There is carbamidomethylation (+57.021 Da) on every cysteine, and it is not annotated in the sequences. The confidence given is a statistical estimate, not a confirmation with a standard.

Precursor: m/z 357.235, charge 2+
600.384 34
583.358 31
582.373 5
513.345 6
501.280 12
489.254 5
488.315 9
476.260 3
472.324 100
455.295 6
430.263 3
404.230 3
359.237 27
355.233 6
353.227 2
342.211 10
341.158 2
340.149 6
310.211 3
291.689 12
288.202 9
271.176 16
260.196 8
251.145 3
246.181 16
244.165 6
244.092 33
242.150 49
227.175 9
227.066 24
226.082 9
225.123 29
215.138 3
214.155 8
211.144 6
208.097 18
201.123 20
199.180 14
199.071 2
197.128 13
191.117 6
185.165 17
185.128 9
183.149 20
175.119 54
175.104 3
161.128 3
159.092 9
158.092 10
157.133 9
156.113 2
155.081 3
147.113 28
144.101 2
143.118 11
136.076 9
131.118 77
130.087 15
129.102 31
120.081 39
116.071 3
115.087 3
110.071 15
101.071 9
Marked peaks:
- 175.12: y1
- 359.24: y3
- 472.32: y4
- 242.15: b3
- 355.23: b4
- 158.09: y1-NH3
- 342.21: y3-NH3
- 455.30: y4-NH3
- 143.12: a2
- 214.16: a3
Assignment: AVALIAR, probability 0.70
Neutral mass: 712.455 Da

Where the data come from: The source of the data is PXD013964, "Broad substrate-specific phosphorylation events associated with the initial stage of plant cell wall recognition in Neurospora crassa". The sample was prepared from Neurospora crassa. Experimental condition: strain: FGSC 2489; genotype: wild type; medium: Vogel's salts, pre-grown on 2% sucrose; treatment: glucomannodextrins; dose: 2 mM; time: 2 minute. Proteins were proteolysed with trypsin. For these measurements the instrument was Q Exactive.